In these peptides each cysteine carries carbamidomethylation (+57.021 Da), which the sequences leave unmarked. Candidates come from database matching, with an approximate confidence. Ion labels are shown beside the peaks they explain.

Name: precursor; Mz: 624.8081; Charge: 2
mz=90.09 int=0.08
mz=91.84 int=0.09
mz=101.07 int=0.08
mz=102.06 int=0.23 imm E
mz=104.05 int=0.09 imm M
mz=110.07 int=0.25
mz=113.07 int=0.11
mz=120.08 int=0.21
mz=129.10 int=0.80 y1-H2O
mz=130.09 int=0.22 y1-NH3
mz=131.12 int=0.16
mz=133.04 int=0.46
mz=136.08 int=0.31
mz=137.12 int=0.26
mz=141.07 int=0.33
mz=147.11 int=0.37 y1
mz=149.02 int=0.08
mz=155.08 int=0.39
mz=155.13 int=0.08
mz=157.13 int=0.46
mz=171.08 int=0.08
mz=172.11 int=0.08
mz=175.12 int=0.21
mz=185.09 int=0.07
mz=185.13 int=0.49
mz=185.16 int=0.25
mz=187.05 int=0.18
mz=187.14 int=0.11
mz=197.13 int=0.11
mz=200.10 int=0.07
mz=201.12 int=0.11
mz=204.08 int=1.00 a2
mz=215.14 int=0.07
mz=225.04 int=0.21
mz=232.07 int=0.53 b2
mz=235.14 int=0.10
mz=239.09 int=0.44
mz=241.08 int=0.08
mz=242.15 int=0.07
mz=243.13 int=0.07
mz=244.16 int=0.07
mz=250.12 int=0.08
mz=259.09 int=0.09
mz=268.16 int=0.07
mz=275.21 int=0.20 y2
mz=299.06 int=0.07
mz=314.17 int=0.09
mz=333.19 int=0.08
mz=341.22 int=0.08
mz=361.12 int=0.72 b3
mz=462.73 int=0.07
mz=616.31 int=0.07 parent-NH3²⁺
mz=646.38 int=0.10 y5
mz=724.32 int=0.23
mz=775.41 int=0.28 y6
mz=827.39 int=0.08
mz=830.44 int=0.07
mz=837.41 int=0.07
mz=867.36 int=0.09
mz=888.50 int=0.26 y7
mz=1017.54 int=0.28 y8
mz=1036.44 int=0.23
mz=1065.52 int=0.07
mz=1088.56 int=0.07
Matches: {"[Carbamyl]-MGELEEELKK": "99%"}
PTMs: carbamylation on the N-terminus | Elemental formula: C52H89N13O20S | Monoisotopic mass: 1247.6068 Da | Cleavages seen: 6 of 9 | Precursor neutral mass: 1247.602 Da | Stretches of unproven order: M1-G2, E6-L8

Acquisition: The biological material was derived from Homo sapiens. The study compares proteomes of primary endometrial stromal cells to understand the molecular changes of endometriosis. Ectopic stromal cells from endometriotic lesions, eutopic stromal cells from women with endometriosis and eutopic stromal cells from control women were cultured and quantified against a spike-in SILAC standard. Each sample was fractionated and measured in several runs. Sample conditions: material: eutopic endometrial stromal cells; method: SILAC spike-in standard, Q Exactive LC-MS/MS. The experiment used HCD for fragmentation.